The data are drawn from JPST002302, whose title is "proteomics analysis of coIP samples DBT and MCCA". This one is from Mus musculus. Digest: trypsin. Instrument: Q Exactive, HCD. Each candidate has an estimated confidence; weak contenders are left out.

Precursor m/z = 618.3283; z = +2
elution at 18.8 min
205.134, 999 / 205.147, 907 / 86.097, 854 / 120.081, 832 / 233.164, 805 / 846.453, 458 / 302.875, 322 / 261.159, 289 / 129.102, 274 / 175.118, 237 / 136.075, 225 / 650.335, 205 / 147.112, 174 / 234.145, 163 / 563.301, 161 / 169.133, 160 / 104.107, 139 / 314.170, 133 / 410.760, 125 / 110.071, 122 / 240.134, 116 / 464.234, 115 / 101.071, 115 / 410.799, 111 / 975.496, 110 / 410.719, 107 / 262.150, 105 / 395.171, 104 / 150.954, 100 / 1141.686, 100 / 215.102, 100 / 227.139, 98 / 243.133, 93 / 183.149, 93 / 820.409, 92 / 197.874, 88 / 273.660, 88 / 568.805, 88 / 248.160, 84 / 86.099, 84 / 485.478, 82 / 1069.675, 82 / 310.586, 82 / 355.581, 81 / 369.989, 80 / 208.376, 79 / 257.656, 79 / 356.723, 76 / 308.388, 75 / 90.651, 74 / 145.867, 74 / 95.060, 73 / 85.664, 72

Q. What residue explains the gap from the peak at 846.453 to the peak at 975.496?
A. Taking the difference yields 129.043, in agreement with glutamate (E), residue mass 129.043.

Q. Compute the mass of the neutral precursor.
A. Using (m/z − 1.00728) × 2, the mass is 1234.642 Da.

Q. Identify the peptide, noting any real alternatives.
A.
- FLEPVSVSETK: secure

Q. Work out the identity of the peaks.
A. 86.097 imm(L/I); 120.081 imm(F); 233.164 a(2); 846.453 y(8); 261.159 b(2); 129.102 y(1)-H2O; 650.335 y(6); 147.112 y(1); 563.301 y(5); 464.234 y(4); 975.496 y(9); 248.160 y(2)

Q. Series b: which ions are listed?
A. b2.